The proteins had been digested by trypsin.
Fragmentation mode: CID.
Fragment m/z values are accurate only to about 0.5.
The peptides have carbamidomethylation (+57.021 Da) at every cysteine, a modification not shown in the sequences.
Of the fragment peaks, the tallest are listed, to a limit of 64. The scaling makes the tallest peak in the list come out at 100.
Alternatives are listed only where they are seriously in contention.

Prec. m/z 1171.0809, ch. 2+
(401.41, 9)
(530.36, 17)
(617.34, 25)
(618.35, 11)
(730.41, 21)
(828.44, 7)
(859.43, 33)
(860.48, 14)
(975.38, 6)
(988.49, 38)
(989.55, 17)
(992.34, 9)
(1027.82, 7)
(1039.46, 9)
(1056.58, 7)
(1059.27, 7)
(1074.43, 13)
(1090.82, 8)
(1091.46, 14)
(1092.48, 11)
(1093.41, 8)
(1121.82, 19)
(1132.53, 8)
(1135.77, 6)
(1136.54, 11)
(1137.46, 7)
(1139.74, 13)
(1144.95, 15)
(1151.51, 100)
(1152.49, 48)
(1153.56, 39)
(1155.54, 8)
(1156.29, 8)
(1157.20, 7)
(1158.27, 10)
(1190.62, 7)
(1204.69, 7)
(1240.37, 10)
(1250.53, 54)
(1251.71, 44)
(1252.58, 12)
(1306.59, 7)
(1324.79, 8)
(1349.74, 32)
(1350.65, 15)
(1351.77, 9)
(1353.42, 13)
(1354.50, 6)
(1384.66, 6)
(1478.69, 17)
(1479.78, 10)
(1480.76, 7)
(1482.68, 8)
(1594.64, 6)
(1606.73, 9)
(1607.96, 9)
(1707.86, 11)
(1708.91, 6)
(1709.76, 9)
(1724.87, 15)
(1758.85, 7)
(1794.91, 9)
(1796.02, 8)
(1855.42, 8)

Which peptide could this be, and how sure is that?
#1 VFDANSTQEVVYEEISELIR | 0.99

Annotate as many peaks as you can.
1151.51 y9 | 1250.53 y10 | 1152.49 y9 iso1 | 1251.71 y10 iso1 | 988.49 y8 | 859.43 y7 | 1349.74 y11 | 617.34 y5 | 730.41 y6 | 1121.82 y19^2 | 989.55 y8 iso1 | 530.36 y4 | 1478.69 y12 | 1724.87 b15 | 1350.65 y11 iso1 | 1091.46 b10 | 860.48 y7 iso1 | 1074.43 b10-NH3 | 1707.86 y14 | 1092.48 b10 iso1 | 618.35 y5 iso1 | 1479.78 y12 iso1 | 1794.91 y15 | 992.34 b9 | 1606.73 y13 | 401.41 y3 | 1796.02 y15 iso1 | 1482.68 b13 | 1190.62 b11 | 975.38 b9-NH3 | 1594.64 b14-NH3 | 1708.91 y14 iso1

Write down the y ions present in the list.
y3, y4, y5, y6, y7, y8, y9, y10, y11, y12, y13, y14, y15 and y19.

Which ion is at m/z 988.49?
The ion y8 gives the peak at m/z 988.49; it corresponds to the last 8 residues (EEISELIR), charge 1+.